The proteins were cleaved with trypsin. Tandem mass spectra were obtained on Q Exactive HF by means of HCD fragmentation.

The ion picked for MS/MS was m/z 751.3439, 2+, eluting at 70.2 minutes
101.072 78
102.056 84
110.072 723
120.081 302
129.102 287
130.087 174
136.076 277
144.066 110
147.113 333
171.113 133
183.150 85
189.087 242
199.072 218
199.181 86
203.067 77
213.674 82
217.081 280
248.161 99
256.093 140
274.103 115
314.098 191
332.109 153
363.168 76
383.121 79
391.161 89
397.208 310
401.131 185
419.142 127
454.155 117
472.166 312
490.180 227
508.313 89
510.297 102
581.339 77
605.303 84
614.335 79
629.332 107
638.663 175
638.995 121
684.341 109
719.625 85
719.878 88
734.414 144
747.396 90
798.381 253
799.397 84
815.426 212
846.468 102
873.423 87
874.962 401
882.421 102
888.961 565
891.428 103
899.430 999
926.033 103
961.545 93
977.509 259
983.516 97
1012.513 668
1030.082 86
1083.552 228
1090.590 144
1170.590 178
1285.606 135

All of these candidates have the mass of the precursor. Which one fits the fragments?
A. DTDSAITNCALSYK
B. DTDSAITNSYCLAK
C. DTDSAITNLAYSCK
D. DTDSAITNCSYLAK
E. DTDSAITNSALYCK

The answer is DTDSAITNCALSYK, option A.

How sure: near certain
Assigned peaks:
  129.10 y1-H2O
  130.09 y1-NH3
  136.08 immonium Y
  147.11 y1
  189.09 a2
  199.07 b2-H2O
  203.07 internal DS
  217.08 b2
  256.09 internal DSA-H2O
  274.10 internal DSA
  314.10 b3-H2O
  332.11 b3
  397.21 y3
  401.13 b4-H2O
  419.14 b4
  472.17 b5-H2O
  490.18 b5
  510.30 y4
  581.34 y5
  684.34 y6
  798.38 y7
  899.43 y8
  1012.51 y9
  1083.55 y10
  1170.59 y11
  1285.61 y12